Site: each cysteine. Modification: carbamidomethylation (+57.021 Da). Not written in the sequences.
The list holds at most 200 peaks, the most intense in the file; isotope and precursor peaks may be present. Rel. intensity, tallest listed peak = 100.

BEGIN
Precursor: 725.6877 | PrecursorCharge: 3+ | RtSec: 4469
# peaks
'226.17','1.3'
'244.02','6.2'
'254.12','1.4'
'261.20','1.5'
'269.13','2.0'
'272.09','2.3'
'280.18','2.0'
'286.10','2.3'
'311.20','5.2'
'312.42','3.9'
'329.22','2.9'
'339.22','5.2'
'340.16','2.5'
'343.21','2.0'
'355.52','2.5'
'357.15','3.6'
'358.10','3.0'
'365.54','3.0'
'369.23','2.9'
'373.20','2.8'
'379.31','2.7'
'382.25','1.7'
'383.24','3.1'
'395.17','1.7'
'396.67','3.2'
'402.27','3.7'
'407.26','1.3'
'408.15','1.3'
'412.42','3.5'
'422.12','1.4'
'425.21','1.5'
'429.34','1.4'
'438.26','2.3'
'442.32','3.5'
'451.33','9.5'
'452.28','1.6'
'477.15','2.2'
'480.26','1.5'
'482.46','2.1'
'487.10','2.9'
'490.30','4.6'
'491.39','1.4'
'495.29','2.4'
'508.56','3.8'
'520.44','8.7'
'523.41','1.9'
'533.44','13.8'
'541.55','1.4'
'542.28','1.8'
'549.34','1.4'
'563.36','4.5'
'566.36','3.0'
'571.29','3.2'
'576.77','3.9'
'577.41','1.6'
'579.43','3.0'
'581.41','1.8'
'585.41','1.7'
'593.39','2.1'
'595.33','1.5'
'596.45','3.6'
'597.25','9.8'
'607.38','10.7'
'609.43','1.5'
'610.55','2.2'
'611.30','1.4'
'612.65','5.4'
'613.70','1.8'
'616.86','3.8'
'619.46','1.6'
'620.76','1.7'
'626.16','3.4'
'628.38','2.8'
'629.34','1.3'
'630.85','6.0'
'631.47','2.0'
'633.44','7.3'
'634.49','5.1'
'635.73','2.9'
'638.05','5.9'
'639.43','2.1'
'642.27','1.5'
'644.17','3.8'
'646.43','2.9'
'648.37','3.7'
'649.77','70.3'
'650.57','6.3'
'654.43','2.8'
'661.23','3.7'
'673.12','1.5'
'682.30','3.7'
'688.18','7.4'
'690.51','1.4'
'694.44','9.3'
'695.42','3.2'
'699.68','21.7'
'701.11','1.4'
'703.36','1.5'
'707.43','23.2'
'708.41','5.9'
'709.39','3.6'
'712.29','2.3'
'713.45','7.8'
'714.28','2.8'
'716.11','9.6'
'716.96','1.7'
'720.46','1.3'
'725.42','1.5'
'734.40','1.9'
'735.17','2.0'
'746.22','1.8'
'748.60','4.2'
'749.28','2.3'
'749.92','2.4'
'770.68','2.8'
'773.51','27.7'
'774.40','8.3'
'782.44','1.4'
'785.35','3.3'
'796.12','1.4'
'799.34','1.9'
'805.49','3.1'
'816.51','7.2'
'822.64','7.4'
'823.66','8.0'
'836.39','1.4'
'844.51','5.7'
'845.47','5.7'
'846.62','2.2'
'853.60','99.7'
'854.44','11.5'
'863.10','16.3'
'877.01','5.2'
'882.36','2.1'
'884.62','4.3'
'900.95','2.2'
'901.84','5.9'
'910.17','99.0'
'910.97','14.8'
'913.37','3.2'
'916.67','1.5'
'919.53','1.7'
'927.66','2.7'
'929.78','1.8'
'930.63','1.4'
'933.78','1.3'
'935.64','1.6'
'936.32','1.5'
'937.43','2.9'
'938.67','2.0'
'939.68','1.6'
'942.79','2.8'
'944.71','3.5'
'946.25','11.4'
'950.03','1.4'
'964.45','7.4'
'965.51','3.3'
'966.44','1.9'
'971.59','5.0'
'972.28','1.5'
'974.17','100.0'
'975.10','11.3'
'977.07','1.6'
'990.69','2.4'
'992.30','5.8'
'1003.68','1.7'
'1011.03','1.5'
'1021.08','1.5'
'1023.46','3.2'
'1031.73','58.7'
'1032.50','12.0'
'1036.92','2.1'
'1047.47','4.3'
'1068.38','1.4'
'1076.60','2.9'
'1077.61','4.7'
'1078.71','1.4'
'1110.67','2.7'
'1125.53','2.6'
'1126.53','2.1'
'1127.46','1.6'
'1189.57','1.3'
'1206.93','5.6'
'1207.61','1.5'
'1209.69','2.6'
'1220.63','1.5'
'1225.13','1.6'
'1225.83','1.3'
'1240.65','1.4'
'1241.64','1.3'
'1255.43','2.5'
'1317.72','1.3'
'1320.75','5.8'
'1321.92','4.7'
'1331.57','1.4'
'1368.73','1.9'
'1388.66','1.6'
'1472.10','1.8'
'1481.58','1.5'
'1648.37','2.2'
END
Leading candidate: LDGALCSYTEKDKQDYLR
Estimated probability: 99%
PTMs: only the fixed ones
Calculated mass: 2174.0314 Da
Precursor mass error: +4.5 ppm
Intensity explained: 46%
Backbone bonds with an ion: 12 of 17
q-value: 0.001
Neutral mass: 2174.041 Da
Order not shown by the fragments: S7-Y8, T9-E10, D12-K13, Y16-R18
Explained peaks: 286.10 b3, 357.15 b4, 451.33 y3, 452.28 y3 M+1, 533.44 y8++, 566.36 y4, 607.38 y14+++, 648.37 y10++, 649.77 y16+++, 694.44 y5, 695.42 y5 M+1, 773.51 y12++, 853.60 y13++, 863.10 b15++, 910.17 y14++, 937.43 y7, 974.17 y16++, 1031.73 y17++

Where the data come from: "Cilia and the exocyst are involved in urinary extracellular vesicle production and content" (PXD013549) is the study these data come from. Sampled organism(s): Canis lupus familiaris. Conditions of this sample: strain: MDCK; material: extracellular vesicles from conditioned medium; medium: MEM with 5% exosome-depleted FBS; extract: ultracentrifugation pellet, tryptic digest. Proteolytic enzyme: trypsin. What were the spectra measured on? LTQ Orbitrap Elite. The fragment scans are low resolution (about ±0.5 m/z).